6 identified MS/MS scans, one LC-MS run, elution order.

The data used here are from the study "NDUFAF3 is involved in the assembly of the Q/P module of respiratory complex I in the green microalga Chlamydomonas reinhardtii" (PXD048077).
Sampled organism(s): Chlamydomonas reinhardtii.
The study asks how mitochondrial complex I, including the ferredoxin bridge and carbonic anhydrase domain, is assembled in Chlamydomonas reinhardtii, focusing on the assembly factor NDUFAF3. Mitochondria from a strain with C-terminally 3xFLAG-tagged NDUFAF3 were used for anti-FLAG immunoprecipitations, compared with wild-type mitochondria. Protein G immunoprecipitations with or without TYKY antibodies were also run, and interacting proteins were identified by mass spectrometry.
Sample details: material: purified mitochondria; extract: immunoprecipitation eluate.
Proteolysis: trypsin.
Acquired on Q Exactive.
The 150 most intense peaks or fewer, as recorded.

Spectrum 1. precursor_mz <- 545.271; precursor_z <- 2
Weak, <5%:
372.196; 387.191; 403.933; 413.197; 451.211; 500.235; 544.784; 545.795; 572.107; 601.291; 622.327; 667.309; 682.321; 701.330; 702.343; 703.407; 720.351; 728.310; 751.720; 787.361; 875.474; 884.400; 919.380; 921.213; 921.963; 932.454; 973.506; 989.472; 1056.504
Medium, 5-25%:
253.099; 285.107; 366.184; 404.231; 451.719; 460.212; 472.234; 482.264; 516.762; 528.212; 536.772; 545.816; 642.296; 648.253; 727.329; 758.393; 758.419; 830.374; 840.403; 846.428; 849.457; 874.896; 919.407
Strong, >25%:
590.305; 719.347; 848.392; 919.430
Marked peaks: y3 +TQR (404.231); y4 +W (590.305); y5 +E (719.347); y6 +E (848.392); y7 +A (919.430); y7++ (460.212); y8++ +L (516.762); b5 (500.235); b7 +WT (787.361); y5-H2O (701.330); y6-H2O (830.374); y7-H2O++ (451.211); y5 isotope (720.351)
Proposed peptides:
1. GLAEEWTQR [0.99]
Theoretical neutral mass: 1088.5251 Da; Matched intensity: 55%; Bonds covered: 7 of 8

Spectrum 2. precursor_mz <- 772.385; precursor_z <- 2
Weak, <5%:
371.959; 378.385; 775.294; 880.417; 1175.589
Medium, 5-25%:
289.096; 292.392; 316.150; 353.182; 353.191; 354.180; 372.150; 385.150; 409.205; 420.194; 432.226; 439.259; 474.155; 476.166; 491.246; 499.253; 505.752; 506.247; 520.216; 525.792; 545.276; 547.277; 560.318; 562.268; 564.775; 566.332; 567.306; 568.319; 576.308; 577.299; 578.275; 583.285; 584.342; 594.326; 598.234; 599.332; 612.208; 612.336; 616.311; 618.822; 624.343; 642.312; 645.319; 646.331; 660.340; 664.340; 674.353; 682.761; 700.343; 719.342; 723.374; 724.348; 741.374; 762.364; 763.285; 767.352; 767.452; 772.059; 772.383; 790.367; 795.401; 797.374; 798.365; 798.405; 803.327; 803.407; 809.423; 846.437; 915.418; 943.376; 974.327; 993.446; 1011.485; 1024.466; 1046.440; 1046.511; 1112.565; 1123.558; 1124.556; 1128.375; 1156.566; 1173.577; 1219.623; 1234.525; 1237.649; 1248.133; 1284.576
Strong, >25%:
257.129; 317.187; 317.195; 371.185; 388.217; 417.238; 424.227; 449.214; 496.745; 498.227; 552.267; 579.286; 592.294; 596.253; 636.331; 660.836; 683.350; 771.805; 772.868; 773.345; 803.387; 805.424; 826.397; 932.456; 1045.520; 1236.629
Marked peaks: y3 +AAR (317.195); y4 +D (432.226); y8 (803.407); y9 +E (932.456); y10 +L (1045.520); y11 +Q (1173.577); b4 (499.253); b5 +L (612.336); b6 +E (741.374); b7 +G (798.405); b10 +SLN (1112.565); y6-NH3 (642.312); y9-NH3 (915.418); y11-NH3 (1156.566); b3-H2O (353.182); b5-H2O (594.326); b6-H2O (723.374); b6-NH3 (724.348); a5 (584.342)
Proposed peptides:
1. ELQQLEGSLNDAAR [0.99]
Theoretical neutral mass: 1542.7638 Da; Matched intensity: 16%; Bonds covered: 7 of 13; Protein: Large ribosomal subunit protein bL25 beta domain-containing protein (CHLRE_02g081450v5, A0A2K3E0K7)

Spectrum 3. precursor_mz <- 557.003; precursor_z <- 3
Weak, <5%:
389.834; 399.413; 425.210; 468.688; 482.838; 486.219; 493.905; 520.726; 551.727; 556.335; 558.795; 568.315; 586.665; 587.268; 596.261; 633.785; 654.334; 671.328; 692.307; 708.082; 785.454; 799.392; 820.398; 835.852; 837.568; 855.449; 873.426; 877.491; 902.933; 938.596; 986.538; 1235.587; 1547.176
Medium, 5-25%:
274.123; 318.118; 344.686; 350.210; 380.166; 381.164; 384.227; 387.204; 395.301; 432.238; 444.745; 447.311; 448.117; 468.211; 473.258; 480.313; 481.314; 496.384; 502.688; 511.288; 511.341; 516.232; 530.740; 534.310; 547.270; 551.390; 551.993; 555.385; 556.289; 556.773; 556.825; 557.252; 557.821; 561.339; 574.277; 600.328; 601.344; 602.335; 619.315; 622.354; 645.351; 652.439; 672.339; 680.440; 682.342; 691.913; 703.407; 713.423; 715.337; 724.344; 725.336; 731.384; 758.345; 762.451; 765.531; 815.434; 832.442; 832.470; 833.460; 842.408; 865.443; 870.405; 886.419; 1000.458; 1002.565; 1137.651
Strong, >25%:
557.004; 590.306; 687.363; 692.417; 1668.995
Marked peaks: y4 (432.238); y5 +D (547.270); y7 +IA (731.384); y8 +T (832.442); y13++ (691.913); b4 (384.227); b8 (837.568); b9 +T (938.596); b14-H2O++ (703.407)
Proposed peptides:
1. GTKPVLLKTIADDAVK [0.90]
Theoretical neutral mass: 1667.9822 Da; Matched intensity: 7%; Bonds covered: 6 of 15; Protein: Acetyl-coenzyme A synthetase (CHLRE_07g353450v5, A8JFR9)

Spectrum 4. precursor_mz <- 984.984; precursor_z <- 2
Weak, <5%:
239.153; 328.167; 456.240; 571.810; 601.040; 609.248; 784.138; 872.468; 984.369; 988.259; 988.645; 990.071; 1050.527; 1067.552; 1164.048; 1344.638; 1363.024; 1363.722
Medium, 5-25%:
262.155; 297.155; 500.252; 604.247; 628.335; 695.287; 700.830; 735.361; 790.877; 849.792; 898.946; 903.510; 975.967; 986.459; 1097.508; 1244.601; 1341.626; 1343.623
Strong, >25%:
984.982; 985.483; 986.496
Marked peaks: y2 +SR (262.155); y6 (695.287); y10 (1097.508); y11 +F (1244.601); y12 +P (1341.626); y13++ +K (735.361); y17++ (898.946); b6 (500.252); b7 +K (628.335); b9 +PF (872.468); y14-NH3++ (790.877); b4-H2O (297.155); parent-H2O++ (975.967); parent++ (984.982); parent++ isotope (985.483)
Proposed peptides:
1. ATAAGQKPFAAFLSC(cam)ADSR [0.90]
Theoretical neutral mass: 1967.9523 Da; Matched intensity: 74%; Bonds covered: 7 of 18

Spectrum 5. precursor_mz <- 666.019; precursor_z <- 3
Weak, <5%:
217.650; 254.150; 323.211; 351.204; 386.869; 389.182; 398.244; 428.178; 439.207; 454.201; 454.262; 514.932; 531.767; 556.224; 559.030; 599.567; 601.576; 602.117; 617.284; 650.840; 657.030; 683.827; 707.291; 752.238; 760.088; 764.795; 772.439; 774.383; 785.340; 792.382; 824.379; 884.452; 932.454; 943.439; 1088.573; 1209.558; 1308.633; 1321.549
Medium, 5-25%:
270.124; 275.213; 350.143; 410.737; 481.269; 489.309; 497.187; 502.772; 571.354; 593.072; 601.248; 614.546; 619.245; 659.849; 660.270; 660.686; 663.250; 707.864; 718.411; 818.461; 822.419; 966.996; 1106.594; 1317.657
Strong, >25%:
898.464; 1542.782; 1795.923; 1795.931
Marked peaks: y2 +KK (275.213); y4 +VD (489.309); y7 +TEV (818.461); y8++ +W (502.772); y11 +PDT (1317.657); y13 +PQ (1542.782); y16 +PGV (1795.923); y16++ (898.464); b5 (454.262); y5-NH3 (571.354); y9-NH3 (1088.573); int VPG (254.150); int PGVP (351.204); int TWT (389.182)
Proposed peptides:
1. TVPGVPQPDTWTEVVDKK [0.90]
Theoretical neutral mass: 1995.0313 Da; Matched intensity: 39%; Bonds covered: 7 of 17; Protein: WW domain-containing protein (CHLRE_09g408700v5, A0A2K3DFH5)

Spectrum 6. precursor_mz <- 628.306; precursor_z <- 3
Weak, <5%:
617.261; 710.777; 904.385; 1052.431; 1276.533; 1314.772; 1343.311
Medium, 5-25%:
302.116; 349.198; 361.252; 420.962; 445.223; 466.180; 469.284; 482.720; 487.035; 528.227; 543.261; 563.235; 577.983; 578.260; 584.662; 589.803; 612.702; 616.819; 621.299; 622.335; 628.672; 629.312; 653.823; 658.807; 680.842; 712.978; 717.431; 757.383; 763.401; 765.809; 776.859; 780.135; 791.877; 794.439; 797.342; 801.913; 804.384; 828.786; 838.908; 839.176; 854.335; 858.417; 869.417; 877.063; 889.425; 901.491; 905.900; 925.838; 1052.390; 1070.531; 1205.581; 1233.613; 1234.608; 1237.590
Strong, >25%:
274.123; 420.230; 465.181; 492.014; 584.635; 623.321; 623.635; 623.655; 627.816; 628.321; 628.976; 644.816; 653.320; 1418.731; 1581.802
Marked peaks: y3 +MAK (349.198); y4 +A (420.230); y7 +ETL (763.401); y11++ (653.320); y12 +L (1418.731); y13 +Y (1581.802); b2 +DW (302.116); b3 +Y (465.181); b4 +L (578.260); y11-NH3++ (644.816); a2 (274.123); b3 isotope (466.180); y11++ isotope (653.823)
Proposed peptides:
1. DWYLQREEETLAMAK [0.90]
Theoretical neutral mass: 1881.8931 Da; Matched intensity: 35%; Bonds covered: 6 of 14; Protein: Mitochondrial NADH:ubiquinone oxidoreductase 7.5 kDa subunit (CHLRE_10g459750v5, Q6QIV4)